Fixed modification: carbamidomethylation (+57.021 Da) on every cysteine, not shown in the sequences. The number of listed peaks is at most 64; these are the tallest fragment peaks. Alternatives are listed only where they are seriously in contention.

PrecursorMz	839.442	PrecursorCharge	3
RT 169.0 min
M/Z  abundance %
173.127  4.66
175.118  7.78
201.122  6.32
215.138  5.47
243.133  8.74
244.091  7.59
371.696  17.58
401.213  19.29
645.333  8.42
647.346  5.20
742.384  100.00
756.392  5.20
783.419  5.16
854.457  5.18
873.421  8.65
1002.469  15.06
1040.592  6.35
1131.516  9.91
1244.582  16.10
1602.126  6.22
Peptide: LSTVASTDILATVLEEMPPFPER
Estimated probability: 90%
Modified residues: none | Chemical formula: C112H182N26O37S | Explained intensity: 85% | Backbone bonds with an ion: 9 of 22 | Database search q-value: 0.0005 | Source protein: AP-2 complex subunit alpha-2 (Ap2a2, P17427) | Location: 585-607 | Species: Mus musculus | Precursor neutral mass: 2515.304 Da
Annotated peaks: a2 173.127; y1 175.118; b2 201.122; int. LE-CO 215.138; int. LE 243.133; y6++ 371.696; y3 401.213; y5 645.333; y6 742.384; y7 873.421; y8 1002.469; y9 1131.516; y10 1244.582

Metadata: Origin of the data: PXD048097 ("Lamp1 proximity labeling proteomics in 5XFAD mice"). The sample is from Mus musculus. Proteolytic enzyme: trypsin. Fragmentation: HCD; instrument: Q Exactive.